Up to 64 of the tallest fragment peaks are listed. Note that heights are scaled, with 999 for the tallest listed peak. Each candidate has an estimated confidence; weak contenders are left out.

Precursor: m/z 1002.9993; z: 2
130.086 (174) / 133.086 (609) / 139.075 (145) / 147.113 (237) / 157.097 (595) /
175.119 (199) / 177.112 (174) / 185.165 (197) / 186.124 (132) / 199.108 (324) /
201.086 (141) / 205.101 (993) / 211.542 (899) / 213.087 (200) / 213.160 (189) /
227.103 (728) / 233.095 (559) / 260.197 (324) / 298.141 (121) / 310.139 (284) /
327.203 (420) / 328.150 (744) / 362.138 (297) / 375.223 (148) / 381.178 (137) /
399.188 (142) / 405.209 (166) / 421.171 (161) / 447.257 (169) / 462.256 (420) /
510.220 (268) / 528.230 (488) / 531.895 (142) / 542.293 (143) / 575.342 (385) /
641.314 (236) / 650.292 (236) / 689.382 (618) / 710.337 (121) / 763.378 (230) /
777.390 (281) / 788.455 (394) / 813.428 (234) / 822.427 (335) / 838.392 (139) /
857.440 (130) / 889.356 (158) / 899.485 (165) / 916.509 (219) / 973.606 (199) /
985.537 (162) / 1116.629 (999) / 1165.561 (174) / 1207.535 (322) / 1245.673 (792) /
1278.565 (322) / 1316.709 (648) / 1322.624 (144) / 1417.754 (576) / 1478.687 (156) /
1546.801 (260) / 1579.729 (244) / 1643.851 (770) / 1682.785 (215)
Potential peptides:
1. TMEPETAELSQVNLSDLK | 0.90
Chemical formula: C84H141N21O33S; Bond coverage: 15 of 17; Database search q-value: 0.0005; Source protein: Histone-lysine N-methyltransferase, H3 lysine-36 specific (Nsd1, O88491); Taxon: Mus musculus; Order not shown by the fragments: T1-M2, L9-S10
Matched peaks: 130.086: y1-NH3 | 147.113: y1 | 199.108: int(EP-CO) | 201.086: int(AE) | 205.101: a2 | 227.103: int(EP) | 233.095: b2 | 260.197: y2 | 310.139: int(PET-H2O) | 328.150: int(PET) | 362.138: b3 | 375.223: y3 | 399.188: int(PETA) | 462.256: y4 | 528.230: int(PETAE) | 575.342: y5 | 641.314: int(PETAEL) | 689.382: y6 | 788.455: y7 | 813.428: y15-H2O 2+ | 822.427: y15 2+ | 889.356: b8 | 899.485: y8-NH3 | 916.509: y8 | 985.537: y9-H2O | 1116.629: y10 | 1245.673: y11 | 1316.709: y12 | 1417.754: y13 | 1546.801: y14 | 1643.851: y15
Likely also present: IVNVTSLAAEEDLGGMSGNK/2 at m/z 1003.00, with 213.160: b2 | 327.203: b3 | 405.209: y4 | 650.292: y7 | 763.378: y8 | 1207.535: y12 | 1278.565: y13 | 1478.687: y15 | 1579.729: y16

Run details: Material from Mus musculus was analysed. Sample details: strain: AML12; material: hepatocyte cell line cells; genotype: doxycycline-inducible Uhrf2-BioID; treatment: doxycycline + MG-132; dose: doxycycline 10 ug/ml, MG-132 5 uM; medium: DMEM, 10% FBS, 1% penicillin/streptomycin, 50 uM biotin; extract: streptavidin pull-down of biotinylated proteins. The digestion used trypsin. Spectra were acquired on Q Exactive HF.